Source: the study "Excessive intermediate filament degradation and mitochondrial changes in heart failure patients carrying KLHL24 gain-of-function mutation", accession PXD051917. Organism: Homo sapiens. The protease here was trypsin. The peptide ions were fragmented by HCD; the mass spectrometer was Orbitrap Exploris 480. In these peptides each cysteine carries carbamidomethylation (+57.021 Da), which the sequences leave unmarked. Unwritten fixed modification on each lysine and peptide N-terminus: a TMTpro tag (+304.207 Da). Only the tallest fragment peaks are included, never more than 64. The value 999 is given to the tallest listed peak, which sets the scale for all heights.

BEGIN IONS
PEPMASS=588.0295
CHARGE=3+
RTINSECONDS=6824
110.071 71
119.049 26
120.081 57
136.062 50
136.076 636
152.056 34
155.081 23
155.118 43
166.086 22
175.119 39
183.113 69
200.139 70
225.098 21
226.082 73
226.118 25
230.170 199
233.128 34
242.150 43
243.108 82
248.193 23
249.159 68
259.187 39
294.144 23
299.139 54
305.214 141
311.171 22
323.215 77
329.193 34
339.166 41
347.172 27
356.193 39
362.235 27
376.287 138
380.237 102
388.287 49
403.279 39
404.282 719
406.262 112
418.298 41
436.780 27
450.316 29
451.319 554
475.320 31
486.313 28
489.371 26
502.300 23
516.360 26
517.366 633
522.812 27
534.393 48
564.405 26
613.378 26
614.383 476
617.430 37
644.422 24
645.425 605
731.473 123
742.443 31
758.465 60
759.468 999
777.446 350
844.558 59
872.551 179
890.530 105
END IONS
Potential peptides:
- VIQNIIYYK | 99%
Precursor mass error: -1.1 ppm
Share of listed intensity explained: 75%
Bond coverage: 8 of 8
Precursor neutral mass: 1761.067 Da
Order taken from the database: none
Explained peaks: 136.076 (immonium Y), 242.150 (int. IQ), 243.108 (int. QN), 305.214 (cleaved tag), 356.193 (int. IQN), 376.287 (a1), 404.282 (b1), 451.319 (y1), 489.371 (a2), 517.366 (b2), 614.383 (y2), 617.430 (a3), 645.425 (b3), 731.473 (a4), 742.443 (b4-17), 759.468 (b4), 777.446 (y3), 844.558 (a5), 872.551 (b5), 890.530 (y4)